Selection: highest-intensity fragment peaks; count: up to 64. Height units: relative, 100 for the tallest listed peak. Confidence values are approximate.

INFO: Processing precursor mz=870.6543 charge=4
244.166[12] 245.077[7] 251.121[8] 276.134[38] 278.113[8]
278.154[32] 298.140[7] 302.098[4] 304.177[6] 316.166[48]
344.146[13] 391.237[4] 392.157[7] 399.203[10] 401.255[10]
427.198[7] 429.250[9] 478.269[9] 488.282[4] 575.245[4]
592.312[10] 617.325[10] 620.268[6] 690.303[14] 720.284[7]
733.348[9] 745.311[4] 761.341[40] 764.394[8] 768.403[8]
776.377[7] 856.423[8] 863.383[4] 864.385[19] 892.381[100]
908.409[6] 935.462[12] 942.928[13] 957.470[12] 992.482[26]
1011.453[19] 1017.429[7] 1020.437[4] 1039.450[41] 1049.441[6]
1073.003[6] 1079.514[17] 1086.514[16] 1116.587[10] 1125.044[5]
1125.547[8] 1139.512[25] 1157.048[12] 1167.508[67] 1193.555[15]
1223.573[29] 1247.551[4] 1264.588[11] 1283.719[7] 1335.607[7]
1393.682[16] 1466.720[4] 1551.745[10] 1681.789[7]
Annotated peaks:
m/z 892.381: b7
m/z 1167.508: b9
m/z 316.166: PAF internal
m/z 1039.450: b8
m/z 761.341: b6
m/z 276.134: FQ internal
m/z 278.154: y2
m/z 1223.573: y10
m/z 1139.512: a9
m/z 1011.453: a8
m/z 864.385: a7
m/z 1393.682: y12
m/z 1086.514: y9
m/z 690.303: b5
m/z 942.928: y17^2
m/z 1157.048: y21^2
m/z 957.470: y8
m/z 1551.745: y14
m/z 592.312: y5
m/z 478.269: y4
m/z 429.250: PAFL internal
m/z 733.348: a6
m/z 1125.547: y21-CH4SO^2 M+1
m/z 856.423: y7
m/z 278.113: YN internal
m/z 298.140: PEA internal
m/z 1335.607: b11
m/z 776.377: y14^2
m/z 1073.003: y19^2
m/z 304.177: b2
m/z 1125.044: y21-CH4SO^2
m/z 391.237: y3
Match: FRC[+57.0215]PEAMFQPAFLGM[+15.9949]ESAGIHETTYNSIMK
Assignment confidence: 99%
Close rivals: none
Mods: carbamidomethylation on C3 and oxidation on M15; Theoretical neutral mass: 3478.5818 Da; Cleavages seen: 18 of 29; Observed mass: 3478.588 Da

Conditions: Peptides were produced with trypsin as the protease. Instrument of acquisition: Q Exactive.